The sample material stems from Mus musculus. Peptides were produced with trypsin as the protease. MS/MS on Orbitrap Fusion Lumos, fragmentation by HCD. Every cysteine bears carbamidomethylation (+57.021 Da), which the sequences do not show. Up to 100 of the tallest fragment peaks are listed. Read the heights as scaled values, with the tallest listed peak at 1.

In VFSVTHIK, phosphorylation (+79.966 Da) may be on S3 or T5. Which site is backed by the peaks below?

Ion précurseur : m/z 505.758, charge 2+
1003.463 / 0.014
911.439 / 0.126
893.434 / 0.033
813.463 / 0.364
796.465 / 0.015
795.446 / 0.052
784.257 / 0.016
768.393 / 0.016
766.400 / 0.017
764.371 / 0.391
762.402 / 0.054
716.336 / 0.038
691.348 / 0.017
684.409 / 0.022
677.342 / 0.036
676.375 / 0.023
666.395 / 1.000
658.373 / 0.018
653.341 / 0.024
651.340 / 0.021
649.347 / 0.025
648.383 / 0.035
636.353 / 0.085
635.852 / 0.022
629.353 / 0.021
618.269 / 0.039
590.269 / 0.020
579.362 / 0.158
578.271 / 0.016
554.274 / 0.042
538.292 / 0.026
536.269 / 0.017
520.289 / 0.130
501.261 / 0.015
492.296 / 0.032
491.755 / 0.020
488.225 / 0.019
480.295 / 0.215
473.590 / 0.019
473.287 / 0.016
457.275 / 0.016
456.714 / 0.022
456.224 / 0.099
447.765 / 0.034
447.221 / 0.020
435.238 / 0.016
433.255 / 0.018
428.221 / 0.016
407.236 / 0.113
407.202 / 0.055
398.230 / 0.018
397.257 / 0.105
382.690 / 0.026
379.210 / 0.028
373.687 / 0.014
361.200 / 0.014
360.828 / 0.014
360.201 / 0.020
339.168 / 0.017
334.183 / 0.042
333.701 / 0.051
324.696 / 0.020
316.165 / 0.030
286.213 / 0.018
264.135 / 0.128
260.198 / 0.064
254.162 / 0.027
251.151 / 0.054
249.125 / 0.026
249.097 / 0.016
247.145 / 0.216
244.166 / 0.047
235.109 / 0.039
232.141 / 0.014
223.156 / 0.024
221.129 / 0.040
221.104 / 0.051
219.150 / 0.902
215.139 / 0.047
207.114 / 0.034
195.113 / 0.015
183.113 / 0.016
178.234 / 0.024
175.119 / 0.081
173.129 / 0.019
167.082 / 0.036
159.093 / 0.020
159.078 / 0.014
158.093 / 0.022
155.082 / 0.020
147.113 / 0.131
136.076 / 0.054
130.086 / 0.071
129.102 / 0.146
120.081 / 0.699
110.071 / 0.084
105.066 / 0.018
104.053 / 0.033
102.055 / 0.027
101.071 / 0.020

The ion evidence from y4 at 578.271 and y5 at 677.342 matches a modified T5 and not a modification on S3. site: T5 | peptide: VFSVT(ph)HIK.

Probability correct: 99%
Ion assignments: 666.395 [y6-H3PO4], 219.150 [a2], 120.081 [immonium F], 764.371 [y6], 813.463 [y7-H3PO4], 247.145 [b2], 480.295 [y4-H3PO4], 579.362 [y5-H3PO4], 129.102 [y1-H2O], 147.113 [y1], 911.439 [y7], 407.236 [y7-H3PO4++], 397.257 [y3], 456.224 [y7++], 110.071 [immonium H], 130.086 [y1-NH3], 260.198 [y2], 251.151 [int(HI)], 333.701 [y6-H3PO4++], 235.109 [int(FS)], 677.342 [y5], 207.114 [int(FS-CO)], 893.434 [y7-H2O], 316.165 [b3-H2O], 382.690 [y6++], 223.156 [int(HI-CO)], 653.341 [b6-H3PO4], 447.221 [y7-H2O++], 578.271 [y4], 373.687 [y6-H2O++]